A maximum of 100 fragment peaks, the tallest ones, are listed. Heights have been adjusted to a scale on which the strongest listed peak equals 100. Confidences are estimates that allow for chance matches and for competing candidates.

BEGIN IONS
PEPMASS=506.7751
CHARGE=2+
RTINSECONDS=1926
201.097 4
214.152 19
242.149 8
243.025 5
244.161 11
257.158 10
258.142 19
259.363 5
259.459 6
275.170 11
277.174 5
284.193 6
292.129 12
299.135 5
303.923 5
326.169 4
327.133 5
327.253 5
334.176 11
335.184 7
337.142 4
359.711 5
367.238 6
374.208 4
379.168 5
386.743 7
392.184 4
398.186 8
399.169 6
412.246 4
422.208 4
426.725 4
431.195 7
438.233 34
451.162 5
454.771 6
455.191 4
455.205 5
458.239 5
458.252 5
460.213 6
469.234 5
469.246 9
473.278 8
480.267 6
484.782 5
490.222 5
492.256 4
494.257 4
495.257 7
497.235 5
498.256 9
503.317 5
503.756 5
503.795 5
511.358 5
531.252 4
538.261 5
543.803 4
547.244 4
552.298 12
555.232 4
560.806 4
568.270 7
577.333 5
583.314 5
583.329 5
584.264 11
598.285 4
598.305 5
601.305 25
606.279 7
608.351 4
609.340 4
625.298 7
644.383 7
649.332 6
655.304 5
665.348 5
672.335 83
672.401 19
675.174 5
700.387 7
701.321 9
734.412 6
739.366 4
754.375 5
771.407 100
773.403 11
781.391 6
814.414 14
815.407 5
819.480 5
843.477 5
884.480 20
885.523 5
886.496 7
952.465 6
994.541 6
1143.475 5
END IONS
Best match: (cam)-ALVAYYQK
Assignment confidence: 90%
Modifications: carbamidomethylation on the N-terminus
Molecular formula: C48H73N11O13
Theoretical neutral mass: 1011.5389 Da
Explained intensity: 46%
Cleavages seen: 6 of 7
From protein: Small ribosomal subunit protein uS9 (RPS16, P62249)
Residues: 91-98
Organism: Homo sapiens
Measured neutral mass: 1011.536 Da
Order taken from the database: Q7-K8
Fragment matches: 275.170 y2; 438.233 y3; 601.305 y4; 672.335 y5; 771.407 y6; 884.480 y7; 242.149 b2; 257.158 y2-18; 258.142 y2-17; 584.264 y4-17; 655.304 y5-17; 754.375 y6-17; 214.152 a2; 498.256 parent-17^2+; 292.129 int. YQ; 327.133 int. YY; 334.176 int. VAY; 455.191 int. YYQ; 497.235 int. VAYY

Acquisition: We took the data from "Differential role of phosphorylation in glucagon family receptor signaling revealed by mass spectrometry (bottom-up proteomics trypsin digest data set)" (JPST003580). The material is from Homo sapiens. The sample: strain: FreeStyle 293-F; material: cells; treatment: biotinylated GCGR antagonist; dose: 1 µM; time: 10 min. Digested with trypsin.